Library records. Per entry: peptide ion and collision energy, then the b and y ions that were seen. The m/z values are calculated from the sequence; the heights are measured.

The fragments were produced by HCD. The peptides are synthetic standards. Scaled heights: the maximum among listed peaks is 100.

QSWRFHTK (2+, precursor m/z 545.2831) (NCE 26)
147.113 = 36 [y1], 216.098 = 10 [b2], 248.160 = 100 [y2], 385.219 = 13 [y3], 421.706 = 29 [b6++], 437.738 = 3 [y6++], 472.230 = 92 [b7++], 532.288 = 8 [y4], 558.278 = 13 [b4], 688.389 = 5 [y5]
705.347 = 15 [b5], 842.406 = 93 [b6], 874.468 = 23 [y6], 943.453 = 28 [b7]

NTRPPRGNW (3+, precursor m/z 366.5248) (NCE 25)
186.603 = 1 [b3++], 205.097 = 16 [y1], 216.098 = 2 [b2], 361.706 = 2 [b6++], 363.688 = 9 [y6++], 372.199 = 6 [b3], 390.217 = 7 [b7++], 441.738 = 35 [y7++], 447.239 = 98 [b8++], 469.252 = 4 [b4]
492.262 = 100 [y8++], 532.263 = 33 [y4], 629.315 = 8 [y5], 726.368 = 17 [y6]

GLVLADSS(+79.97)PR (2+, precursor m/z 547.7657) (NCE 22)
171.113 = 22 [b2], 175.119 = 2 [y1], 270.181 = 84 [b3], 272.172 = 7 [y2], 383.265 = 21 [b4], 413.179 = 24 [y7++], 454.302 = 16 [b5], 462.713 = 50 [y8++], 519.255 = 3 [y9++], 526.202 = 7 [y4]
569.329 = 2 [b6], 641.229 = 31 [y5], 712.266 = 100 [y6], 825.350 = 97 [y7], 924.419 = 17 [y8]

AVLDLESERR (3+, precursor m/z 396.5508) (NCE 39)
166.114 = 21 [y2++], 171.113 = 27 [b2], 175.119 = 100 [y1], 230.635 = 3 [y3++], 274.151 = 39 [y4++], 331.220 = 9 [y2], 338.672 = 10 [y5++], 395.214 = 97 [y6++], 452.728 = 30 [y7++], 509.270 = 28 [y8++]
547.295 = 10 [y4], 676.337 = 7 [y5], 789.421 = 4 [y6], 904.448 = 1 [y7]

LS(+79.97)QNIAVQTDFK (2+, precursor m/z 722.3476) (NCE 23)
147.113 = 7 [y1], 281.090 = 5 [b2], 294.181 = 14 [y2], 409.208 = 10 [y3], 510.256 = 16 [y4], 523.191 = 5 [b4], 636.275 = 14 [b5], 638.314 = 48 [y5], 737.383 = 29 [y6], 806.381 = 7 [b7]
808.420 = 100 [y7], 921.504 = 17 [y8], 1035.547 = 17 [y9], 1163.605 = 5 [y10]

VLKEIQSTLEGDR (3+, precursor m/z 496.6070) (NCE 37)
175.119 = 50 [y1], 213.160 = 12 [b2], 290.146 = 4 [y2], 295.151 = 2 [y5++], 341.255 = 2 [b3], 347.167 = 67 [y3], 470.297 = 22 [b4], 476.210 = 100 [y4], 583.381 = 9 [b5], 589.294 = 77 [y5]
638.331 = 2 [y11++], 690.342 = 28 [y6], 711.440 = 2 [b6], 777.374 = 53 [y7], 905.432 = 11 [y8], 1018.516 = 10 [y9], 1147.559 = 9 [y10]

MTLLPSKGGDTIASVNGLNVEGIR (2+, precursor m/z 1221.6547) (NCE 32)
175.119 = 25 [y1], 233.095 = 24 [b2], 345.224 = 21 [y3], 346.180 = 56 [b3], 459.264 = 14 [b4], 474.267 = 13 [y4], 573.336 = 6 [y5], 687.378 = 8 [y6], 828.465 = 10 [b8], 857.484 = 15 [y8]
900.484 = 13 [y18++], 944.000 = 7 [y19++], 971.527 = 27 [y9], 992.527 = 100 [y20++], 1000.513 = 7 [b10], 1049.069 = 20 [y21++], 1070.595 = 14 [y10], 1157.627 = 28 [y11], 1228.664 = 41 [y12], 1341.749 = 14 [y13]
1442.796 = 32 [y14], 1671.866 = 51 [y17], 1886.993 = 10 [y19], 1984.046 = 51 [y20]

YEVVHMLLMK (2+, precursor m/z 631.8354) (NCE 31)
147.113 = 28 [y1], 278.153 = 23 [y2], 293.113 = 100 [b2], 386.714 = 25 [y6++], 391.237 = 6 [y3], 392.182 = 32 [b3], 436.248 = 9 [y7++], 485.782 = 29 [y8++], 491.250 = 8 [b4], 504.321 = 13 [y4]
550.304 = 15 [y9++], 628.309 = 10 [b5], 635.362 = 22 [y5], 759.349 = 14 [b6], 772.421 = 61 [y6], 871.489 = 46 [y7], 872.433 = 82 [b7], 970.558 = 37 [y8], 985.518 = 25 [b8], 1099.600 = 9 [y9]
1116.558 = 3 [b9]

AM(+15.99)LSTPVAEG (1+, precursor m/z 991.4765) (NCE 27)
219.080 = 17 [b2], 276.119 = 7 [y3], 332.164 = 22 [b3], 375.187 = 1 [y4], 419.196 = 4 [b4], 472.240 = 100 [y5], 520.244 = 8 [b5], 573.288 = 15 [y6], 660.320 = 1 [y7], 716.365 = 6 [b7]
773.404 = 2 [y8], 787.402 = 4 [b8], 916.444 = 4 [b9]

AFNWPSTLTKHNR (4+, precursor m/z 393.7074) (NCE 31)
175.119 = 35 [y1], 213.614 = 15 [y3++], 219.113 = 37 [b2], 256.821 = 2 [y6+++], 277.662 = 9 [y4++], 289.162 = 31 [y2], 328.185 = 34 [y5++], 333.156 = 32 [b3], 351.865 = 15 [y9+++], 384.727 = 34 [y6++]
426.221 = 100 [y3], 435.251 = 45 [y7++], 478.767 = 72 [y8++], 519.235 = 5 [b4], 527.294 = 70 [y9++], 554.316 = 52 [y4], 620.333 = 7 [y10++], 655.363 = 84 [y5], 703.320 = 2 [b6], 768.448 = 26 [y6]
869.495 = 12 [y7], 956.527 = 15 [y8], 1053.580 = 6 [y9]

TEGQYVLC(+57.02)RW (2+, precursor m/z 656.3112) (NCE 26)
205.097 = 4 [y1], 231.098 = 86 [b2], 288.119 = 14 [b3], 361.198 = 19 [y2], 416.178 = 28 [b4], 448.726 = 3 [y6++], 512.755 = 3 [y7++], 521.229 = 49 [y3], 541.266 = 9 [y8++], 554.266 = 7 [b9++]
579.241 = 15 [b5], 605.787 = 3 [y9++], 634.313 = 100 [y4], 678.309 = 9 [b6], 733.381 = 72 [y5], 791.393 = 3 [b7], 896.445 = 84 [y6], 951.424 = 1 [b8], 1024.503 = 10 [y7], 1081.525 = 82 [y8]
1107.525 = 3 [b9], 1210.567 = 2 [y9]

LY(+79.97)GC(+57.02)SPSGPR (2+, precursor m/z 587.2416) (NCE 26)
175.119 = 1 [y1], 272.172 = 4 [y2], 329.193 = 6 [y3], 357.121 = 65 [b2], 414.142 = 11 [b3], 416.225 = 4 [y4], 513.278 = 46 [y5], 530.700 = 5 [y9++], 574.173 = 13 [b4], 600.310 = 31 [y6]
661.205 = 6 [b5], 760.341 = 11 [y7], 817.362 = 100 [y8], 845.290 = 1 [b7], 1060.392 = 33 [y9]